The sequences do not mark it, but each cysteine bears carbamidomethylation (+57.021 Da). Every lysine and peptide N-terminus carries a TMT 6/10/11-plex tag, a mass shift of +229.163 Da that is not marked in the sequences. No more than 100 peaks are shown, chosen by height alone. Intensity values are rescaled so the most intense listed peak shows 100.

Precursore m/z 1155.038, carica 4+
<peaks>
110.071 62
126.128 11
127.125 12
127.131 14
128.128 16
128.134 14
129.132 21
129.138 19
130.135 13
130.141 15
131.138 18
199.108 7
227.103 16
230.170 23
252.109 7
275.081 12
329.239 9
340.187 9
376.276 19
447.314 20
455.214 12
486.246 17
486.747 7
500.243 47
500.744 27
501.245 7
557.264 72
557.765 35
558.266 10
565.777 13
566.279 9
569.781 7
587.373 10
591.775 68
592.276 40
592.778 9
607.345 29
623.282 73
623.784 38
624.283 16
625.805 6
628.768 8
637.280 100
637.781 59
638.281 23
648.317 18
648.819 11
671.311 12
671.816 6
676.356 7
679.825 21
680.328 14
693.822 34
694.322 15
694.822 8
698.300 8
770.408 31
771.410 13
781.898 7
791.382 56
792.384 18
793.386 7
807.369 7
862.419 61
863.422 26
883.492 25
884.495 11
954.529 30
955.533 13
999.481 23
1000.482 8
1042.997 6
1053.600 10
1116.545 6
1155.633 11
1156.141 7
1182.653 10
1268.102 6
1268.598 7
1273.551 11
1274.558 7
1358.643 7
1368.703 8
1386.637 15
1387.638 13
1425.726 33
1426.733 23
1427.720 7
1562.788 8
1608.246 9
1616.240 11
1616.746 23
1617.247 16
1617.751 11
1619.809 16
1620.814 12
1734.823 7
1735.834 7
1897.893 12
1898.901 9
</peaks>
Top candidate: VSMEDAHNCIPELDNETAMFSVYDGHGGEEVALYCAK (firm, 99%)
Molecular formula: C192[13C]8H304N48[15N]2O67S4 | Monoisotopic mass: 4616.1010 Da | Share of listed intensity explained: 75% | Bond coverage: 21 of 36 | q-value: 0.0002 | Source protein: Protein phosphatase 1G (Ppm1g, F1LNI5) | Order taken from the database: S2-E4, P11-V22, G28-E30
Labelled peaks:
H immonium	110.071
tag reporter	126.128
tag reporter	127.125
tag reporter	127.131
tag reporter	128.128
tag reporter	128.134
tag reporter	129.132
tag reporter	129.138
tag reporter	130.135
tag reporter	130.141
tag reporter	131.138
internal PE-CO	199.108
internal PE	227.103
tag ion	230.170
internal HN	252.109
internal NC	275.081
b1	329.239
internal IPE	340.187
y1	376.276
y2	447.314
internal PELD	455.214
b7^2+	500.243
b7^2+ isotope	500.744
b7^2+ 2nd isotope	501.245
b8^2+	557.264
b8^2+ isotope	557.765
b8^2+ 2nd isotope	558.266
y3	607.345
b9-NH3^2+	628.768
b9^2+	637.280
b9^2+ isotope	637.781
b9^2+ 2nd isotope	638.281
b4	676.356
b10^2+	693.822
b10^2+ isotope	694.322
b10^2+ 2nd isotope	694.822
internal PELDNE	698.300
y4	770.408
y4 isotope	771.410
y12^2+	781.898
b5	791.382
b5 isotope	792.384
b5 2nd isotope	793.386
b6	862.419
b6 isotope	863.422
y5	883.492
y5 isotope	884.495
y6	954.529
y6 isotope	955.533
b7	999.481
b7 isotope	1000.482
y7	1053.600
b9	1273.551
b9 isotope	1274.558
a10	1358.643
y10	1368.703
b10	1386.637
b10 isotope	1387.638
y11	1425.726
y11 isotope	1426.733
y12	1562.788
y27^2+	1616.240
y27^2+ isotope	1616.746
y27^2+ 2nd isotope	1617.247
y27^2+ 3rd isotope	1617.751
y13	1619.809
y13 isotope	1620.814
y14	1734.823
y14 isotope	1735.834
y15	1897.893
y15 isotope	1898.901

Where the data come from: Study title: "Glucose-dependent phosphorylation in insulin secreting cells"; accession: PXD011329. The biological source of the sample is Rattus norvegicus. Recorded for this sample: strain: INS-1E; material: cell lysate; medium: Krebs-Ringer bicarbonate HEPES buffer; extract: TiO2 phosphopeptide-enriched; multiplexed conditions: high glucose 16.7 mM and low glucose 2.5 mM at 5, 30 and 60 min. The proteins were cleaved with trypsin. Mass spectrometer used: LTQ Orbitrap Elite.